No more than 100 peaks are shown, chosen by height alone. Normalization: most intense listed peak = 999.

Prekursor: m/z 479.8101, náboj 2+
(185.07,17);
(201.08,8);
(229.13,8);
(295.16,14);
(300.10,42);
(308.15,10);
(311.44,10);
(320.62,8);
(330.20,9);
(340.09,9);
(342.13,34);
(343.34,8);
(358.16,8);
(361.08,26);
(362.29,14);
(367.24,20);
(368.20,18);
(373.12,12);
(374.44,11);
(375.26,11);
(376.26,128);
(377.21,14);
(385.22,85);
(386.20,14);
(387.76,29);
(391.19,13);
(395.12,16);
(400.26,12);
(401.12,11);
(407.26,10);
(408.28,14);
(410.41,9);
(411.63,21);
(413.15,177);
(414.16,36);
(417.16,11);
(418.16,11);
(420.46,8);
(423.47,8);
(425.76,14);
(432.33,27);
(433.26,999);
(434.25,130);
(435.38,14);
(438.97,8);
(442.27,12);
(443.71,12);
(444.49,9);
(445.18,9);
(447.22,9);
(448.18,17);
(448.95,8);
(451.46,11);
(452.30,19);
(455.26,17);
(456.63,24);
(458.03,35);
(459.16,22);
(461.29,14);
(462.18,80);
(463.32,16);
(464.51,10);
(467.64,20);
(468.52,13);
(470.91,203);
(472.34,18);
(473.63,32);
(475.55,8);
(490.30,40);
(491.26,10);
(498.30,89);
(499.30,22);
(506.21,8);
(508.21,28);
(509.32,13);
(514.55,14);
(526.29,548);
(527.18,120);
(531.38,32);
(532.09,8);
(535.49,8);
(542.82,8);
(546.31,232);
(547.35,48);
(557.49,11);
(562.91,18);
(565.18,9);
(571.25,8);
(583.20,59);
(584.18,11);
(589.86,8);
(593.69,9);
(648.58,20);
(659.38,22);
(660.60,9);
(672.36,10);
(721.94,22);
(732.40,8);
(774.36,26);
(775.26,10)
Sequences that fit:
#1 LADLLGK(+229.16), probability 95%
Mods: a TMT 6/10/11-plex tag on K7
Error: -0.5 ppm
Backbone bonds with an ion: 5 of 6
From protein: Cytoplasmic dynein 1 heavy chain 1 (DYNC1H1, Q14204)
Residues: 1604-1610
Order taken from the database: L1-A2
Peak annotations: [(376.26, "y1"), (433.26, "y2"), (546.31, "y3"), (659.38, "y4"), (774.36, "y5"), (387.76, "y5 2+"), (300.10, "b3"), (413.15, "b4"), (526.29, "b5"), (583.20, "b6"), (508.21, "b5-H2O"), (385.22, "a4"), (498.30, "a5"), (470.91, "precursor-H2O 2+"), (377.21, "y1 iso1"), (414.16, "b4 iso1"), (434.25, "y2 iso1"), (509.32, "b5-H2O iso1"), (527.18, "b5 iso1"), (547.35, "y3 iso1"), (584.18, "b6 iso1"), (775.26, "y5 iso1")]

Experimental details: The sample derives from Homo sapiens. The sample: strain: SH-SY5Y; material: cell lysate; extract: streptavidin enrichment of probe-labelled proteins. Digested with trypsin. The fragmentation method was CID, and the measurements were made on Orbitrap Fusion Lumos. Fragment tolerance: 0.5 m/z.